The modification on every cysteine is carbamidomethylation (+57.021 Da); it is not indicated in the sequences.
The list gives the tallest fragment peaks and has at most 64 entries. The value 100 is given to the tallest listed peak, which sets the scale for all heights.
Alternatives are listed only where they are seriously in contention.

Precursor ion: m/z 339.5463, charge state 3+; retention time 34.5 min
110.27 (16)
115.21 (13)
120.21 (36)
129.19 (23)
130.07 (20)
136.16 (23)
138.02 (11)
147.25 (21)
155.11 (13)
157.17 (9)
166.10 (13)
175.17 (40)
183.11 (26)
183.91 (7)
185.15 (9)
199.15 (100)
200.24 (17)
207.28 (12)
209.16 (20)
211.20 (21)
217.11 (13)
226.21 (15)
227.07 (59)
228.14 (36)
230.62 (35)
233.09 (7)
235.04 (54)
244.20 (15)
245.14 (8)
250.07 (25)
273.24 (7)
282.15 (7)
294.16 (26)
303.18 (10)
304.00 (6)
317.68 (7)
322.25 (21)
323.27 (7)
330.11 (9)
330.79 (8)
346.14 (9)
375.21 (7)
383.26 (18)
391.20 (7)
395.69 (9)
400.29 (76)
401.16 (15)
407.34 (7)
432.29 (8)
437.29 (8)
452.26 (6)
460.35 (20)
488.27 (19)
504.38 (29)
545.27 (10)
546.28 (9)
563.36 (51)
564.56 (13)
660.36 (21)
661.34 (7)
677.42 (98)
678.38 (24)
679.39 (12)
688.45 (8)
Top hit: LLINYPKR (confidence 0.99)
Formula: C48H81N13O11; Error: -0.8 ppm; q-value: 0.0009; Organism: Methylorubrum extorquens; Precursor neutral mass: 1015.617 Da
Fragment matches: 175.17 = y1 +R, 303.18 = y2 +K, 400.29 = y3 +P, 563.36 = y4 +Y, 282.15 = y4++, 677.42 = y5 +N, 395.69 = y6++ +I, 452.26 = y7++ +L, 157.17 = y1-H2O, 383.26 = y3-NH3, 273.24 = y4-H2O++, 209.16 = b2-H2O, 322.25 = b3-H2O, 437.29 = b4-NH3, 199.15 = a2, 136.16 = imm Y, 401.16 = y3 13C, 678.38 = y5 13C

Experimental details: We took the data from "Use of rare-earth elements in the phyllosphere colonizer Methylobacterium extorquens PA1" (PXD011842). Origin (species): Methylorubrum extorquens PA1. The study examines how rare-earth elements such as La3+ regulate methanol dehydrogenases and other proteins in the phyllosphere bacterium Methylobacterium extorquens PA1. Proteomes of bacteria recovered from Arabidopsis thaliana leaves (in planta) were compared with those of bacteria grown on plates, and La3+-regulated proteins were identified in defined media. The proteins were cleaved with trypsin. The measurements used Orbitrap Fusion as the mass spectrometer and HCD for fragmentation. Fragment masses are of low resolution, good to about 0.5 m/z.